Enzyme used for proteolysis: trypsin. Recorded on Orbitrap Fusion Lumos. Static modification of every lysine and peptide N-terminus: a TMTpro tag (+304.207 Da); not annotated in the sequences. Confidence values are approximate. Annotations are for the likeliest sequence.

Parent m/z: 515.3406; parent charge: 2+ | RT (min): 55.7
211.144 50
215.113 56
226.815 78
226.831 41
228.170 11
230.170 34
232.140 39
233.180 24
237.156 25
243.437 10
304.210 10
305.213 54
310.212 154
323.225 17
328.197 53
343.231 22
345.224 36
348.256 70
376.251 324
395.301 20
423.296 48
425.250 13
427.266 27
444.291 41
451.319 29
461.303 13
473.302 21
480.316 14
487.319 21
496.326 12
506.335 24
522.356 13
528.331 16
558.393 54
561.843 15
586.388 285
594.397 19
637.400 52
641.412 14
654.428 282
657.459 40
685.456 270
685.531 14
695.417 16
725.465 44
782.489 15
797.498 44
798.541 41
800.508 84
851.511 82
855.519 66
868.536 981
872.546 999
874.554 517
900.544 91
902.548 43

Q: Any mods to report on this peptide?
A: No, nothing to report.

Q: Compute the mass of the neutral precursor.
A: That works out to 1028.667 Da: (m/z − 1.00728) × 2.

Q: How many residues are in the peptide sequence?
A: The peptide is 7 residues long.

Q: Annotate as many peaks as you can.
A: y2 +GR at 232.140; y3 +I at 345.224; y4 +V at 444.291; y6 +PI at 654.428; b1 +A at 376.251; b2 +P at 473.302; b3 +I at 586.388; b4 +V at 685.456; b5 +I at 798.541; y2-NH3 at 215.113; y3-NH3 at 328.197; y4-NH3 at 427.266; y6-NH3 at 637.400; a1 at 348.256; a3 at 558.393; a4 at 657.459; prec-H2O++ at 506.335; int(PIV) at 310.212; int(PIVI) at 423.296; int(PIVIG) at 480.316; cleaved tag at 305.213

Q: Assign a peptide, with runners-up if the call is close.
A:
  APIVIGR [98%]

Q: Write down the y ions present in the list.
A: y2, y3, y4 and y6.